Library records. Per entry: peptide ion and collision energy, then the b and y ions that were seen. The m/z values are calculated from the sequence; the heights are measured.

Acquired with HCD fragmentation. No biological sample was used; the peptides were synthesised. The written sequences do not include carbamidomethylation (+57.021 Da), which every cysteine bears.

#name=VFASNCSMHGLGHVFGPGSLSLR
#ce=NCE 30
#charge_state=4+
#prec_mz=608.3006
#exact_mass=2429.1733
175.119 1193 y1
247.144 3975 b2
318.181 359 b3
365.216 1500 y7++
393.727 293 y8++
575.351 483 y5
585.325 330 y11++
613.836 437 y12++
632.373 1168 y6
675.996 1155 y19+++
698.888 1351 y14++
699.806 2104 b13++
705.007 2700 y20+++
728.686 6797 y21+++
729.425 2247 y7
767.418 1647 y15++
777.709 2094 y22+++
786.447 8027 y8
832.938 423 y16++
876.454 1759 y17++
933.515 10000 y9
956.469 1379 y18++
1013.491 369 y19++
1032.584 1567 y10
1057.007 1293 y20++
END

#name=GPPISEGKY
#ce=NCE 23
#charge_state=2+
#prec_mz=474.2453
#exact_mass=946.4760
155.081 3672 b2
182.081 956 y1
252.134 662 b3
365.218 513 b4
367.198 354 y3
383.708 62 b8++
397.208 993 y7++
445.735 572 y8++
452.250 175 b5
496.240 270 y4
581.293 164 b6
583.272 1448 y5
638.314 54 b7
696.356 908 y6
766.409 463 b8
793.409 10000 y7
END

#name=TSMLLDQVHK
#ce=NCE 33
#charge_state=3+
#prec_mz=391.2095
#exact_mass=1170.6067
147.113 4170 y1
189.087 2700 b2
284.172 10000 y2
320.127 1007 b3
370.208 1118 y6++
383.240 2028 y3
426.751 814 y7++
433.212 358 b4
511.299 2068 y4
626.326 7065 y5
739.410 7578 y6
852.494 3367 y7
END

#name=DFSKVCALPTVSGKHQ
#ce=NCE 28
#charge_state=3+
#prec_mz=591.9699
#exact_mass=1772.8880
147.076 10000 y1
263.103 950 b2
284.135 1348 y2
328.180 709 y6++
369.168 471 b6++
404.687 1069 b7++
427.230 9170 y8++
469.252 1761 y4
483.772 967 y9++
556.284 5146 y5
577.298 1733 b5
648.840 711 y12++
655.352 2986 y6
756.400 4231 y7
756.404 4231 y14++
808.366 5234 b7
814.417 1442 b15++
853.453 8403 y8
921.450 3748 b8
END

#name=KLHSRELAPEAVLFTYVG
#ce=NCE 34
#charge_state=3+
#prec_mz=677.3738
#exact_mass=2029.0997
175.108 2184 y2
190.126 126 b3++
242.186 442 b2
379.245 151 b3
468.275 275 b8++
581.322 1356 b10++
616.841 6538 b11++
666.375 10000 b12++
722.917 4778 b13++
751.421 281 b6
796.451 1307 b14++
846.975 786 b15++
864.505 307 b7
869.477 248 y8
935.542 1165 b8
951.510 2003 y17++
998.519 449 y9
1232.675 370 b11
1331.743 290 b12
END

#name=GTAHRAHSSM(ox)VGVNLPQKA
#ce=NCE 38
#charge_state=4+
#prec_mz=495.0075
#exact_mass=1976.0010
159.076 912 b2
218.150 4729 y2
222.134 1707 y4++
346.208 723 y3
351.495 1262 b10+++
366.188 791 b7++
367.172 302 b4
409.704 807 b8++
443.261 10000 y4
453.220 4143 b9++
523.274 410 b5
526.738 9033 b10++
576.272 1885 b11++
594.311 496 b6
604.783 5737 b12++
654.317 1469 b13++
670.388 882 y6
711.339 1381 b14++
731.370 1263 b7
769.457 285 y7
END

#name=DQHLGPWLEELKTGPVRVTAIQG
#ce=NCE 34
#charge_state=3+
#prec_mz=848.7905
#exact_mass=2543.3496
204.098 1801 y2
244.093 632 b2
317.182 580 y3
381.152 10000 b3
474.240 690 b8++
494.236 2620 b4
551.257 1663 b5
603.283 566 b10++
834.389 1252 b7
940.557 2205 y9
947.473 950 b8
997.579 5757 y10
1026.068 2301 y19++
1076.516 764 b9
1082.610 934 y20++
1098.627 6094 y11
1205.559 1177 b10
1226.722 1888 y12
END

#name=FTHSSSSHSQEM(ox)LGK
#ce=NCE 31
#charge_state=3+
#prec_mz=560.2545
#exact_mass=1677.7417
147.113 687 y1
204.134 423 y2
249.123 450 b2
436.188 410 b8++
473.214 364 b4
473.227 364 y8++
479.704 367 b9++
560.246 10000 b5
560.259 10000 y10++
603.775 339 y11++
608.255 282 b11++
647.278 1763 b6
647.291 1763 y12++
681.773 337 b12++
715.820 1703 y13++
734.310 284 b7
766.344 393 y14++
766.825 281 b14++
808.387 645 y7
END

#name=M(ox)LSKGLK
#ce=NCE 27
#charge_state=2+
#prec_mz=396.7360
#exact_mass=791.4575
147.113 10000 y1
260.197 1300 y2
261.127 2076 b2
317.218 1963 y3
445.313 1025 y4
532.345 9966 y5
645.429 2766 y6
646.359 1217 b6
END

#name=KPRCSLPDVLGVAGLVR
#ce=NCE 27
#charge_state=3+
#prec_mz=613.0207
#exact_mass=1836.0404
175.119 438 y1
226.155 97 b2
274.187 114 y2
307.703 113 y6++
371.705 1172 b6++
382.256 134 b3
387.271 131 y3
392.756 447 y8++
420.231 361 b7++
444.293 2395 y4
477.745 3860 b8++
515.330 3833 y5
527.279 7407 b9++
542.287 137 b4
548.330 1288 y11++
583.821 6528 b10++
612.332 4746 b11++
614.398 1542 y6
629.319 97 b5
661.866 2030 b12++
671.420 10000 y7
697.385 1439 b13++
725.895 179 b14++
742.403 1906 b6
782.437 252 b15++
784.504 3369 y8
806.454 141 y15++
831.972 62 b16++
854.980 684 y16++
883.572 740 y9
954.483 712 b8
998.599 422 y10
1053.551 1251 b9
1095.652 561 y11
1166.635 162 b10
1223.656 229 b11
END